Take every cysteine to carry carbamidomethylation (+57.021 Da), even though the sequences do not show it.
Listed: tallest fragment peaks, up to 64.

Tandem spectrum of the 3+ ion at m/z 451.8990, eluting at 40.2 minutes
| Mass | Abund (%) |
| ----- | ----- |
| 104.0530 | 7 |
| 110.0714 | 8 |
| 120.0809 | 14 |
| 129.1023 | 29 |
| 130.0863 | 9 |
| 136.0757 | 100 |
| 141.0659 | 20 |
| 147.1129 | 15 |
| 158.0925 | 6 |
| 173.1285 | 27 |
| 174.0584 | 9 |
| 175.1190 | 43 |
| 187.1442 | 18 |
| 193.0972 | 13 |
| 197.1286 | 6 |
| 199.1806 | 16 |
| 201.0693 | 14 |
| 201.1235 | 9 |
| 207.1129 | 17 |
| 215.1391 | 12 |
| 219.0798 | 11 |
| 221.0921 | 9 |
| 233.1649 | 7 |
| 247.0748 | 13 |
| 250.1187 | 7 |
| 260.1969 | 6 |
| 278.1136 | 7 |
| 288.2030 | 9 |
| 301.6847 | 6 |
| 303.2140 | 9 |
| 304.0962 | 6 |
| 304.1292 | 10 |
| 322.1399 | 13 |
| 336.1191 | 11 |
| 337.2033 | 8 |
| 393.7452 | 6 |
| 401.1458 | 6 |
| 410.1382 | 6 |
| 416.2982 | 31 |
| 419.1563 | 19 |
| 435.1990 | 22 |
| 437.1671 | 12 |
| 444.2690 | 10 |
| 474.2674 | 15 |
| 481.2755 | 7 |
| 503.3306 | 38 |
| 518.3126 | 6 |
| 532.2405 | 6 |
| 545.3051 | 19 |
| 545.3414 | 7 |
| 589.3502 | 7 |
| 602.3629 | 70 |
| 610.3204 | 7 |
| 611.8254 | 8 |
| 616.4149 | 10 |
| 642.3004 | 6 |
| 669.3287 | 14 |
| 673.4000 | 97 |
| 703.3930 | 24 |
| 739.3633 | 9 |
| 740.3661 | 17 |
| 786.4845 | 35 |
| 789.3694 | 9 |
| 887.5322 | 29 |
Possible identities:
- MDGYTLAGEIRK: very strong
Chemical formula: C58H96N16O19S | Monoisotopic mass: 1352.6758 Da | Matched intensity: 58% | Bond coverage: 11 of 11 | Protein: histidine kinase (cheA, A0AA86AL82) | Location: 715-726 | Taxon: Sulfurospirillum multivorans | Residues the ladder does not order: none
Interpreted peaks: imm(M) = 104.0530, y1-H2O = 129.1023, y1-NH3 = 130.0863, imm(Y) = 136.0757, y1 = 147.1129, internal-TL-CO = 187.1442, internal-GY-CO = 193.0972, internal-TL-H2O = 197.1286, internal-TL = 215.1391, a2 = 219.0798, internal-GY = 221.0921, b2 = 247.0748, y5++ = 301.6847, y2 = 303.2140, b3 = 304.0962, internal-GYT-H2O = 304.1292, internal-GYT = 322.1399, internal-DGY = 336.1191, y6++ = 337.2033, y7++ = 393.7452, y3 = 416.2982, internal-DGYT = 437.1671, y8++ = 444.2690, y10-H2O++ = 545.3051, y4 = 545.3414, y5 = 602.3629, y11++ = 611.8254, y6 = 673.4000, y7 = 786.4845, y8 = 887.5322

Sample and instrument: The study's record names Sulfurospirillum multivorans and Sulfurospirillum cavolei NBRC 109482. Cells lysed by bead mill; crude extract run briefly into SDS gel, band excised, reduced, alkylated, trypsin digested, ZipTip desalted; nano-LC C18 90 min gradient, Orbitrap Fusion DDA with HCD. Recorded for this sample: material: cells; extract: crude extract, short SDS gel cleanup. Protease for the digest: trypsin. Acquisition: HCD on Orbitrap Fusion.